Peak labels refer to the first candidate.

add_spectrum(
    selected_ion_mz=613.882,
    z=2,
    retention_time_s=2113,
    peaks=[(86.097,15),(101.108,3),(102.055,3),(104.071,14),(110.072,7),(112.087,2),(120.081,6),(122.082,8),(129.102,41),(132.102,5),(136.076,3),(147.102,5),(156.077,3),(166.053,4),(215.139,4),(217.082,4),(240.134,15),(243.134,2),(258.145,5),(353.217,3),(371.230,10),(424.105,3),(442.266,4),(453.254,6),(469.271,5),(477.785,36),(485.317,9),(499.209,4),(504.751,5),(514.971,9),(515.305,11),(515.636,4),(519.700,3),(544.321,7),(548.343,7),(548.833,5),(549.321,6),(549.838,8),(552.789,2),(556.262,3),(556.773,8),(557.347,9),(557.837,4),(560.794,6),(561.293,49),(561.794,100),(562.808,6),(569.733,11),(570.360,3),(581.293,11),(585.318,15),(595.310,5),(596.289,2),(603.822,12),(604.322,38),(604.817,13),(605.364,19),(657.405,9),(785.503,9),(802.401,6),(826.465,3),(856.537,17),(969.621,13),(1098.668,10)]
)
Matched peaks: 132.10 (y1) | 544.32 (y4) | 657.41 (y5) | 785.50 (y6) | 856.54 (y7) | 969.62 (y8) | 485.32 (y8++) | 1098.67 (y9) | 549.84 (y9++) | 258.15 (b2) | 371.23 (b3) | 442.27 (b4) | 570.36 (b5) | 548.34 (b9++) | 243.13 (y2-NH3) | 240.13 (b2-H2O) | 353.22 (b3-H2O) | 101.11 (a1) | 605.36 (parent-NH3++) | 86.10 (L/I immonium) | 102.06 (E immonium) | 112.09 (R-NH3 immonium)
Best candidate: KEIAKLRQQL
Reliability: secure, 99%
Elemental formula: C54H99N17O15; Matched intensity: 26%; Cleavages seen: 7 of 9; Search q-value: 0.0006; From protein: Protein FAM117B (FAM117B, Q6P1L5); Organism: Homo sapiens; Observed mass: 1225.749 Da; Order not fixed by the main ion series: R7-Q9

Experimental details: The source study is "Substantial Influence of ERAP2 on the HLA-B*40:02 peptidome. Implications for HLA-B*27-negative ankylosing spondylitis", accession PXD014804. The biological source of the sample is Homo sapiens. The sample: strain: HMy2.C1R transfected with HLA-B*40:02; material: B lymphoblastoid cells; extract: HLA class I-bound peptides (W6/32 immunoaffinity, acid elution). No protease digestion was performed before the peptides were measured. The measurements used Q Exactive as the mass spectrometer and HCD for fragmentation.